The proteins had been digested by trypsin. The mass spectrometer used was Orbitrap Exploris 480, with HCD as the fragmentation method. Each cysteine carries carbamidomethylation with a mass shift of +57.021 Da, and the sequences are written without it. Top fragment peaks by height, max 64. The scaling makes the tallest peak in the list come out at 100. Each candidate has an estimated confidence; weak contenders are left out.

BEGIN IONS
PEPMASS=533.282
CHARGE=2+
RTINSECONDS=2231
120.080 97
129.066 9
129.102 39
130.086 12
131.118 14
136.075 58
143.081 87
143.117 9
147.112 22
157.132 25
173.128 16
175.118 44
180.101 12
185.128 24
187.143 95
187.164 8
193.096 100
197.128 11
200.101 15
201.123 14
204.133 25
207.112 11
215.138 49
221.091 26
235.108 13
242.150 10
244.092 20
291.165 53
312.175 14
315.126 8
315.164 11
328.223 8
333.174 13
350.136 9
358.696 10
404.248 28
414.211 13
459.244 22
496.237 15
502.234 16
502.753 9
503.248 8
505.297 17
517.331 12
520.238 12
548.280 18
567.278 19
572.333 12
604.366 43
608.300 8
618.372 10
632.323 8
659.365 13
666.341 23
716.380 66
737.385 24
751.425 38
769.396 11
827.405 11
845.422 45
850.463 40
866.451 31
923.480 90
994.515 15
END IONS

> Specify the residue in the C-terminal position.
It is lysine (K).

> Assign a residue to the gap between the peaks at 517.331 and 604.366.
Subtraction gives 87.035, which matches the residue mass of serine (S) (87.032).

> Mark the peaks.
y1 (147.112), y2 (204.133), y3 (291.165), y4 (404.248), y5 (517.331), y6 (604.366), y7 (751.425), y8 (866.451), y9 (923.480), y10 (994.515), b2 (143.081), b3 (200.101), b4 (315.126), y1-18 (129.102), y1-17 (130.086), int(AGD) (244.092), int(DFS) (350.136), immonium F (120.080)

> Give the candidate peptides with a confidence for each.
AAGDFSLISGK
Reliability: secure
Other contenders: none found

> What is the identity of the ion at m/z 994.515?
The ion observed at m/z 994.515 is y10. It represents the last 10 residues (AGDFSLISGK), charge 1+.

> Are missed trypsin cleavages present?
Zero.

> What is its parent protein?
2-(3-amino-3-carboxypropyl)histidine synthase subunit 2 (dph-2, Q09454), residues 405 to 415.